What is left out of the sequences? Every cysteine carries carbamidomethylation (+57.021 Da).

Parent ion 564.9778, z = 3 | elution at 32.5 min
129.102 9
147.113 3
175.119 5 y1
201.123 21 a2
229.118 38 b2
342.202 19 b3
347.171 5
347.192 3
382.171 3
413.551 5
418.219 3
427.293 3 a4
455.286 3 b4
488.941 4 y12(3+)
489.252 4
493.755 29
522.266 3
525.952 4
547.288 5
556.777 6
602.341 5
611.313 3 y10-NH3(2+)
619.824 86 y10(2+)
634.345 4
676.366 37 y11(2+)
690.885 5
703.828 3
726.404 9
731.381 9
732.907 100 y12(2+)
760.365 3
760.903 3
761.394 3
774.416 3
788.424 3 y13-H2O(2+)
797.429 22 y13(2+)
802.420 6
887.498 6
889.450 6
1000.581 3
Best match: VEILPCSRIAHLER [good, 90%]
Calculated monoisotopic mass: 1691.9141 Da
Error: -1.5 ppm
Share of listed intensity explained: 70%
Backbone bonds with an ion: 5 of 13
Neutral mass: 1691.912 Da
Stretches of unproven order: P5-E13

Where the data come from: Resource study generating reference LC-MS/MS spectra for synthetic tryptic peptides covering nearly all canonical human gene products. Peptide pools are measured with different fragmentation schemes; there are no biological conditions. The sample: run type: standard. Tandem mass spectra were obtained by HCD. No biological sample was used; the peptides were synthesised.